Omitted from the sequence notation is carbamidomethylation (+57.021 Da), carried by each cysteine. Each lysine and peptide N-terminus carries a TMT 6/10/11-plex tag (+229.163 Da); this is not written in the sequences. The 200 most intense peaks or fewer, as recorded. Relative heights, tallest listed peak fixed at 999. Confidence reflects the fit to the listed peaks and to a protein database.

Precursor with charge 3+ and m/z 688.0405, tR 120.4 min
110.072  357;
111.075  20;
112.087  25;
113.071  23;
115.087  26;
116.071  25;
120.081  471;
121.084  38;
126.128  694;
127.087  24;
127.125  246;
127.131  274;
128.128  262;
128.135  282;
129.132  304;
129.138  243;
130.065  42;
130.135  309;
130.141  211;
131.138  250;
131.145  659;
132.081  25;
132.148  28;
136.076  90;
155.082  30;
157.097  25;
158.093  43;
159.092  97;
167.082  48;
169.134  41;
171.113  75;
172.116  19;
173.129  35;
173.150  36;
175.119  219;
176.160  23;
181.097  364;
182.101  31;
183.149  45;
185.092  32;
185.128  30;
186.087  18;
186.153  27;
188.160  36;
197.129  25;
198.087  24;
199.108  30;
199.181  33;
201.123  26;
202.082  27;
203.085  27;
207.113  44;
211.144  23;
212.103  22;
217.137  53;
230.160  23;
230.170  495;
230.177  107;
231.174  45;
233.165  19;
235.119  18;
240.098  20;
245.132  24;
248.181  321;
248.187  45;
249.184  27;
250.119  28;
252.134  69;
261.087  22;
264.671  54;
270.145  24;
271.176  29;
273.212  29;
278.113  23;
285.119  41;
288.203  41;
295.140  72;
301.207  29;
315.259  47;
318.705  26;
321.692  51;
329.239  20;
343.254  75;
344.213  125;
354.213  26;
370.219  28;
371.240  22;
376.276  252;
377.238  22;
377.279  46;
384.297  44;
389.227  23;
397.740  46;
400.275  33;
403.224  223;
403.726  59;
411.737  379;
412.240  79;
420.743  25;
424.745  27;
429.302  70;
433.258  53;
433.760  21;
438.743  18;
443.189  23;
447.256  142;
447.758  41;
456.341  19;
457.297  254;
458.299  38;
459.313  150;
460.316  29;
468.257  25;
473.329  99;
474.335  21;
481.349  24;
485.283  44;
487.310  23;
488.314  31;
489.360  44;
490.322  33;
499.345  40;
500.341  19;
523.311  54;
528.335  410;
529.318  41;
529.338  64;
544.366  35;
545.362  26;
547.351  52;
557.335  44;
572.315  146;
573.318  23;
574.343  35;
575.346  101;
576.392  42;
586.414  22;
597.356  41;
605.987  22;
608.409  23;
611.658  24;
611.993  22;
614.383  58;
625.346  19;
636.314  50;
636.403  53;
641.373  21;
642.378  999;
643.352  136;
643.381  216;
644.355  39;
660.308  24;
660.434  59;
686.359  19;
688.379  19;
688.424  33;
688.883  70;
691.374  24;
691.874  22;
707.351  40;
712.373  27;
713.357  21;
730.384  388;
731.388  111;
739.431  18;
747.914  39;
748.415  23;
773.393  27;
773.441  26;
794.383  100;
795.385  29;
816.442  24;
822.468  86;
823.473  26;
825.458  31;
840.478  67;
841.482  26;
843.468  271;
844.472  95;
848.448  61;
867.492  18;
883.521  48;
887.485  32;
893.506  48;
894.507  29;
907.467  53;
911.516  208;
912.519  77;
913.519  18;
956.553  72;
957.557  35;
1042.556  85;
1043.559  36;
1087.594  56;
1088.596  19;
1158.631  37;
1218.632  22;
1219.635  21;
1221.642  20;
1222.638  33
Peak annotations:
175.119	y1+ +R
288.203	y2+ +L
636.314	y5+ +SNM(ox)
707.351	y6+ +A
794.383	y7+ +S
907.467	y8+ +L
1222.638	y11+ +AML
344.213	b1+ +N
457.297	b2+ +I
528.335	b3+ +A
642.378	b4+ +N
739.431	b5+ +P
840.478	b6+ +T
911.516	b7+ +A
1042.556	b8+ +M
158.093	y1-NH3+
271.176	y2-NH3+
371.240	y3-CH4SO+
485.283	y4-CH4SO+
572.315	y5-CH4SO+
643.352	y6-CH4SO+
730.384	y7-CH4SO+
843.468	y8-CH4SO+
956.553	y9-CH4SO+
1087.594	y10-CH4SO+
1158.631	y11-CH4SO+
625.346	b4-NH3+
822.468	b6-H2O+
893.506	b7-H2O+
429.302	a2+
500.341	a3+
614.383	a4+
883.521	a7+
252.134	internal PTA-H2O
270.145	internal PTA
112.087	imm(R-NH3)
230.170	intact tag
126.128	tag reporter
127.125	tag reporter
127.131	tag reporter
128.128	tag reporter
128.135	tag reporter
129.132	tag reporter
129.138	tag reporter
130.135	tag reporter
130.141	tag reporter
131.138	tag reporter
131.145	tag reporter
132.148	tag reporter 13C
231.174	intact tag 13C
458.299	b2+ 13C
529.338	b3+ 13C
573.318	y5-CH4SO+ 13C
643.381	b4+ 13C
644.355	y6-CH4SO+ 13C
731.388	y7-CH4SO+ 13C
795.385	y7+ 13C
823.473	b6-H2O+ 13C
841.482	b6+ 13C
844.472	y8-CH4SO+ 13C
894.507	b7-H2O+ 13C
912.519	b7+ 13C
913.519	b7+ 13C2
957.557	y9-CH4SO+ 13C
1043.559	b8+ 13C
1088.596	y10-CH4SO+ 13C
Likeliest peptide: NIANPTAMLLSASNM(ox)LR
Conf.: near certain, 99%
Close rivals: none
Chemical formula: C84[13C]4H153N24[15N]O27S2
Theoretical neutral mass: 2061.0914 Da
Cleavages seen: 14 of 16
Protein match: Isocitrate dehydrogenase [NAD] subunit beta, mitochondrial (IDH3B, O43837)
Organism: Homo sapiens

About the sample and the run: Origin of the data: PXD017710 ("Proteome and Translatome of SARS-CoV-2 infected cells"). Species of origin: Homo sapiens. Experimental condition: run type: fraction series; material: cells; fraction: 8. The proteins underwent trypsin digestion. How were the spectra acquired? On Q Exactive HF, using HCD.